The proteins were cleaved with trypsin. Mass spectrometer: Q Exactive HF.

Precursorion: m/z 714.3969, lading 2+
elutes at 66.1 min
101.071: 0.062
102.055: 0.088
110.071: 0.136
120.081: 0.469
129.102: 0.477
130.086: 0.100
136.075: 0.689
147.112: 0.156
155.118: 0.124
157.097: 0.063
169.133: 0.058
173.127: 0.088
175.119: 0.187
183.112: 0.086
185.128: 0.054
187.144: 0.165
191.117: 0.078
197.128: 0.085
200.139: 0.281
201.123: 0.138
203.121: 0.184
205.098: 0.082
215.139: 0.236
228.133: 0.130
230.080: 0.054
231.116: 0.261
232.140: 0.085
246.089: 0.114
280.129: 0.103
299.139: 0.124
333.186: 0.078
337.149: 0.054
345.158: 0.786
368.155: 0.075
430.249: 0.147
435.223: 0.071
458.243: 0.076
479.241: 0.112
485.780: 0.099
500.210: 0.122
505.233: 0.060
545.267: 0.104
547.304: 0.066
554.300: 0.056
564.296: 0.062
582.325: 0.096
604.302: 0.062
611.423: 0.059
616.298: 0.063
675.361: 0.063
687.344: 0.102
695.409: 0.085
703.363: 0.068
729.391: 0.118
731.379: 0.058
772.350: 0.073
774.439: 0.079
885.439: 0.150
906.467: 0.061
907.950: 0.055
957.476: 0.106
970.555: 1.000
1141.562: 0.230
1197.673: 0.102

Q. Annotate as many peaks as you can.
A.
ion	m/z
y1 +K	147.112
y5	547.304
y6 +Q	675.361
y7 +V	774.439
y9 +PV	970.555
y9^2+	485.780
y11 +NI	1197.673
b2 +VM	231.116
b3 +N	345.158
b4 +I	458.243
y1-H2O	129.102
y1-NH3	130.086
a2	203.121
a4	430.249
internal-PVVQSA	582.325
imm(Q)	101.071
imm(E)	102.055

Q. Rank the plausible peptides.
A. VMNIPVVQSAIEK
Reliability: 99%

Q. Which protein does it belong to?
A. Lipid storage droplets surface-binding protein 1 (A0A7M7QJV7), residues 772 to 784; the same sequence is also encoded elsewhere (other genes: 1).

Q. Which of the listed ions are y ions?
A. y1, y5, y6, y7, y9 and y11.